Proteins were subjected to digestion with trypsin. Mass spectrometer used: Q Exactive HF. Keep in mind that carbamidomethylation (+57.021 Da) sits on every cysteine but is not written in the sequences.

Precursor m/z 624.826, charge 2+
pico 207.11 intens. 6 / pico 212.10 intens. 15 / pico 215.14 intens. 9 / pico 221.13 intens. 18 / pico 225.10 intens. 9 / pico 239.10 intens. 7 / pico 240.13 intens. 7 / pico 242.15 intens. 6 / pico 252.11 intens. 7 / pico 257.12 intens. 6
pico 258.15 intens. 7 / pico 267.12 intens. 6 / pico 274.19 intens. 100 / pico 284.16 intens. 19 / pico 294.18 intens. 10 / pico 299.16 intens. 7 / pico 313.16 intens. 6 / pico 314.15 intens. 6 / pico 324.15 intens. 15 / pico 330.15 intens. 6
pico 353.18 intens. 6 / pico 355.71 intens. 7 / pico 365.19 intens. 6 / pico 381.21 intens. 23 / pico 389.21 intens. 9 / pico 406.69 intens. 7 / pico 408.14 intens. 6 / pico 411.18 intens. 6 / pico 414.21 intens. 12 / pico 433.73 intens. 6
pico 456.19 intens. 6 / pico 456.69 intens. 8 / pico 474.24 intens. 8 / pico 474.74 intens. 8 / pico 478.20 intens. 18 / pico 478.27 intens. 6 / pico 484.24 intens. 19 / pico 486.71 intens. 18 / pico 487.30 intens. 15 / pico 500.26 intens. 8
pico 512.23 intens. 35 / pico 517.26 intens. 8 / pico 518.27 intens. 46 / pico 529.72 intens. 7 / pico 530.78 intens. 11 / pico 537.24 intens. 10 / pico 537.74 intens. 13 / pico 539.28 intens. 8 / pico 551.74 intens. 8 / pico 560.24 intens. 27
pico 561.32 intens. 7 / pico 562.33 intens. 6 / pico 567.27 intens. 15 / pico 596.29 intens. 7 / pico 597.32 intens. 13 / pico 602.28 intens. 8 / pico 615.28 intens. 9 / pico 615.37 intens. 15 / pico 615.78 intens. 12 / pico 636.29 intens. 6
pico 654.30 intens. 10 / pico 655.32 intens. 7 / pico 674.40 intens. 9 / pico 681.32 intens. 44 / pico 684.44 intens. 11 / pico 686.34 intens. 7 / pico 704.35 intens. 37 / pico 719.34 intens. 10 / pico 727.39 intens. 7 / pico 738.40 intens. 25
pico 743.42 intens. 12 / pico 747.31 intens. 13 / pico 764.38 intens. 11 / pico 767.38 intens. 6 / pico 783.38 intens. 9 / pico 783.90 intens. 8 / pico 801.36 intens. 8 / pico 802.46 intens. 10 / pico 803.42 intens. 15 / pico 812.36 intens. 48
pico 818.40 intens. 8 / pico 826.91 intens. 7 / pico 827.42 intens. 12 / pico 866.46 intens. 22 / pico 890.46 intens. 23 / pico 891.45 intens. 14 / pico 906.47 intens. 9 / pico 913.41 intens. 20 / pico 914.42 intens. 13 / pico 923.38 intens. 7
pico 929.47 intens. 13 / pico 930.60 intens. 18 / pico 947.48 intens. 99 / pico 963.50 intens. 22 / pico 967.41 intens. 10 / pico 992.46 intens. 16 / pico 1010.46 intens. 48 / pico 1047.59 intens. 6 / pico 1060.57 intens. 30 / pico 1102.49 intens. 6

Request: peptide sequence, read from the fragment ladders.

The precursor appears at m/z 624.826 with charge 2+; its neutral mass is 1247.637 Da.

y ions read from the C-terminal end; the starting point is water plus a proton (19.018):
y2 294.18: +275.16 = possibly F + K (order not shown)
y3 381.21: +87.03 = S
y4 518.27: +137.06 = H
y5 704.35: +186.08 = W
y6 803.42: +99.07 = V
y7 890.46: +87.04 = S
y8 947.48: +57.02 = G
y9 1060.57: +113.09 = L/I
Remaining mass between the last y ion and MH+: 188.07 = possibly G + M, or S + T (order not shown)

These singly charged ions give only part of the sequence: [gap 188.07]LGSVWHS[gap 275.16]. L is written for L/I.

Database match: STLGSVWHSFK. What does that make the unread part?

188.07 Da is ST, whose residues add up to 188.080.
275.16 Da is FK, whose residues add up to 275.163.
The whole peptide comes to 1247.630 Da, against 1247.637 measured.

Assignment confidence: very strong
Assigned peaks: int. LGS-H2O at 240.13 | int. LGS at 258.15 | b3-H2O+ at 284.16 | y2+ at 294.18 | y3+ at 381.21 | int. WHS at 411.18 | y8++ at 474.24 | y8++ iso1 at 474.74 | y4-H2O+ at 500.26 | y4+ at 518.27 | y9++ at 530.78 | y5-H2O+ at 686.34 | y5+ at 704.35 | y6+ at 803.42 | y7+ at 890.46 | y8-H2O+ at 929.47 | y8+ at 947.48 | y9+ at 1060.57